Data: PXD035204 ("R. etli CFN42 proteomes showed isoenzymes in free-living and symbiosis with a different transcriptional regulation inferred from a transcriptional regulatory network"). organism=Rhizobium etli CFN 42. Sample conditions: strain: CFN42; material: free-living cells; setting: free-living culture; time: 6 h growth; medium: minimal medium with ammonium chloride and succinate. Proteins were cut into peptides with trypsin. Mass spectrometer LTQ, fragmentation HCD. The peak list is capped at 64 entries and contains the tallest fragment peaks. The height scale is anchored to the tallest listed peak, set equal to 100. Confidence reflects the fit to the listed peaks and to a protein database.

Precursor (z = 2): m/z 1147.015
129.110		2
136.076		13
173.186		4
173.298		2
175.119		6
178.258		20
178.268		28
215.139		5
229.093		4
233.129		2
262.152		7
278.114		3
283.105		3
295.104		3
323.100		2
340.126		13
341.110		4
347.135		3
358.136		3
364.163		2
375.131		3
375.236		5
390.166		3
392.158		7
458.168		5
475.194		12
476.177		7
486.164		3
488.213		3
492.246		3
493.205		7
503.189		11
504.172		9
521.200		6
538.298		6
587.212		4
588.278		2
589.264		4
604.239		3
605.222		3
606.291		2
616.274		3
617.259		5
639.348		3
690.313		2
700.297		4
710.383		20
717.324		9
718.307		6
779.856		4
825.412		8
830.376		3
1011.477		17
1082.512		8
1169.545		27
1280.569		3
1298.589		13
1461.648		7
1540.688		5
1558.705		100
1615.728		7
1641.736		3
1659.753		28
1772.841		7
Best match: ENGGYITPYESAGEDATYISR - 0.99
Formula: C99H145N25O38
Cleavages seen: 16 of 20
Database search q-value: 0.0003
Source protein: Aspartate-semialdehyde dehydrogenase (asd, Q2K2U3)
Protein positions: 276-296
Organism: Rhizobium etli
Measured neutral mass: 2292.015 Da
Residues the ladder does not order: E1-G4, G13-E14
Fragment matches: y14+ (1558.705), y15+ (1659.753), y11+ (1169.545), y6+ (710.383), y9+ (1011.477), b4-H2O+ (340.126), y12+ (1298.589), imm Y (136.076), b5-H2O+ (503.189), b5-NH3+ (504.172), b7-H2O+ (717.324), y7+ (825.412), y10+ (1082.512), y16+ (1772.841), y13+ (1461.648), y2+ (262.152), a5+ (493.205), NGGY internal (392.158), y1+ (175.119), b5+ (521.200), y4+ (538.298), b7-NH3+ (718.307), IT internal (215.139), y14-H2O+ (1540.688), b6-NH3+ (617.259), y3+ (375.236), NGG internal (229.093), y14++ (779.856), b4-NH3+ (341.110), b4+ (358.136), b3-H2O+ (283.105), GGY internal (278.114), y15-H2O+ (1641.736), y15++ (830.376), b6-H2O+ (616.274), y5+ (639.348), y12-H2O+ (1280.569), PYE internal (390.166)